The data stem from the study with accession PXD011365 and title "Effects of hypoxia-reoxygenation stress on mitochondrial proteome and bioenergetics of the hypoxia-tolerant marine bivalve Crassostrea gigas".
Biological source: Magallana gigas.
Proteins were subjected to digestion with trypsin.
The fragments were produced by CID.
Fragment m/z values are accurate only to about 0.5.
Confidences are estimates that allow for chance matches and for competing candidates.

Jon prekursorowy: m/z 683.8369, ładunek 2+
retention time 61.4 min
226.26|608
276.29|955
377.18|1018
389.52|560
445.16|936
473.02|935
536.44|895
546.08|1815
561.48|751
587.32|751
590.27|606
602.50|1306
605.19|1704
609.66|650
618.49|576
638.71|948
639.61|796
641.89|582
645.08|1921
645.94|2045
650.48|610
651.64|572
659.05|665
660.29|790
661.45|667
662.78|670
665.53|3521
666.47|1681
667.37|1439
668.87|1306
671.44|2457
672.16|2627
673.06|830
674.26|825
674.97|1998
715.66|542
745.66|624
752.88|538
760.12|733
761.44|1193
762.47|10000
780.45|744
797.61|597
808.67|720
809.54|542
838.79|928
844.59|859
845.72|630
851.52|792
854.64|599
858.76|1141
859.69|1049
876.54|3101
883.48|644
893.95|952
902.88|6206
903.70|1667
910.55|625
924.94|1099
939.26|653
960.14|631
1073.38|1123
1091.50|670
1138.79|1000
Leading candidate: EVDFNPEFITR [very strong]
Monoisotopic mass: 1365.6565 Da | Intensity explained: 33% | Cleavages seen: 7 of 10
Ion assignments:
m/z 276.29: y2
m/z 389.52: y3
m/z 536.44: y4
m/z 587.32: b5-H2O
m/z 605.19: b5
m/z 665.53: y5
m/z 666.47: y5 13C
m/z 674.97: parent-H2O++
m/z 762.47: y6
m/z 876.54: y7
m/z 1091.50: b9
m/z 1138.79: y9